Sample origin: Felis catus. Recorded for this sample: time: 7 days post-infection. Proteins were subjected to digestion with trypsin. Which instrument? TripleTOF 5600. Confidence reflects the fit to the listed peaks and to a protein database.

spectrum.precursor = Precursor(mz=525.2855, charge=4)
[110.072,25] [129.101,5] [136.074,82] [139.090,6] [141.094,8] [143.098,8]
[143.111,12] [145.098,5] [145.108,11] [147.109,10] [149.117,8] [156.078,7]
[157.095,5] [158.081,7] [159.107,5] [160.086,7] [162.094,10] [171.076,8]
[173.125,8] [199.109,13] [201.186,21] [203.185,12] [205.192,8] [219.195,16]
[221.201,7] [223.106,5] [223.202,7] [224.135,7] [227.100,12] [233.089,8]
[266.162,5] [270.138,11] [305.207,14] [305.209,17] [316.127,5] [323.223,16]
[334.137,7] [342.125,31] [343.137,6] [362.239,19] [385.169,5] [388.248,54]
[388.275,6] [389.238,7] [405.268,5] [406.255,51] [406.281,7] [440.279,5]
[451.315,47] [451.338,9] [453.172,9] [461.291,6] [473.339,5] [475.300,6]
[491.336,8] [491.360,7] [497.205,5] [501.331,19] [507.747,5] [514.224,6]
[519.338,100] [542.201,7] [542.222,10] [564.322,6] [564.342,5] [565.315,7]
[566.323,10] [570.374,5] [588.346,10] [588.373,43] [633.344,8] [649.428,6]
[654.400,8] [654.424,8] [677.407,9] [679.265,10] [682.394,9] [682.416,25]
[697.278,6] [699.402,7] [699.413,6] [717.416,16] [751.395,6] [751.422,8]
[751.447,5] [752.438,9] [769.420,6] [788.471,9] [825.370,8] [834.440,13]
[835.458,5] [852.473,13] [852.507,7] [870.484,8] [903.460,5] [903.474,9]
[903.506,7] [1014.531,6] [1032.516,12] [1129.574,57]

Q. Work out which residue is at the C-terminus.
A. The residue is lysine (K).

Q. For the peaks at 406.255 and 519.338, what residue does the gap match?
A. Measured gap 113.083 versus residue mass 113.084: a match to leucine or isoleucine (L/I).

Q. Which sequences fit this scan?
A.
1) (itraq8)-TLYSTVPEDAEHK(itraq8): 0.99

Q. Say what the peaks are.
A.
519.338,b2
136.074,imm Y
1129.574,y7
406.255,b1
451.315,y1
588.373,y2
342.125,internal-PED
110.072,imm H
682.416,b3
501.331,b2-H2O
305.209,intact tag
717.416,y3
852.473,b5-H2O
1032.516,y6
227.100,internal-PE
679.265,internal-PEDAEH
453.172,internal-DAEH
903.474,y5
870.484,b5
751.422,b4-H2O
654.400,a3
769.420,b4
699.413,y3-H2O